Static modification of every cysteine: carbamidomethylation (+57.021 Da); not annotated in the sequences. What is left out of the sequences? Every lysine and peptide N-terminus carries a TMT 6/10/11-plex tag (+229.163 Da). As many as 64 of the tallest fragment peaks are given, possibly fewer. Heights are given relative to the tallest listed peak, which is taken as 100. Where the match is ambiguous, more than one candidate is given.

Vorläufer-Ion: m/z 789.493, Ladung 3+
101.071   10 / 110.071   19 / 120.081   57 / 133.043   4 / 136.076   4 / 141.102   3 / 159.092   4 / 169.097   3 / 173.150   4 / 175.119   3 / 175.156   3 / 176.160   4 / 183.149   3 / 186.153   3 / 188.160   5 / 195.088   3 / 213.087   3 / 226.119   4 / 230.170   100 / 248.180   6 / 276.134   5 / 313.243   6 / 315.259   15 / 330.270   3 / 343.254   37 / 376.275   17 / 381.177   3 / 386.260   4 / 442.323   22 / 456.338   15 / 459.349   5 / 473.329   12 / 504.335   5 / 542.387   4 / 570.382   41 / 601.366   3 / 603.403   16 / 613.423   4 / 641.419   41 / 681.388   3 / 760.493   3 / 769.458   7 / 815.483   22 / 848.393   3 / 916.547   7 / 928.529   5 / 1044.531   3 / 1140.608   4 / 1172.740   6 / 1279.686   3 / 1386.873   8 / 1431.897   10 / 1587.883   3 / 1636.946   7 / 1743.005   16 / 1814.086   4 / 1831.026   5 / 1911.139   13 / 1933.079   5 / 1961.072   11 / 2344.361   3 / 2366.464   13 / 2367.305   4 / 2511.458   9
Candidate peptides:
#1 ILPPGEVPLKDIYPK (confidence 90%)
Bonds covered: 6 of 14 | From protein: von Willebrand factor A domain-containing protein 8 (VWA8, A3KMH1) | Residues: 1428-1442 | Order taken from the database: P4-V7, P8-Y13
Identified fragments:
y1	376.275
y2	473.329
y8	1431.897
y12	1814.086
y13	1911.139
b1	343.254
b2	456.338
a1	315.259
parent	2366.464
imm. Y	136.076
intact tag	230.170

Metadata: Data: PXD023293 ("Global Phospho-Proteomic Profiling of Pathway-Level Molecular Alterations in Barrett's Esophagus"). Source species: Homo sapiens. Experimental condition: material: esophageal biopsy; multiplexed: Barrett's esophagus, paired adjacent normal and non-Barrett's control biopsies. Digestion: trypsin. Data acquired on Q Exactive HF-X. Processing: isotope clusters collapsed and converted to charge 1; other peaks left as measured.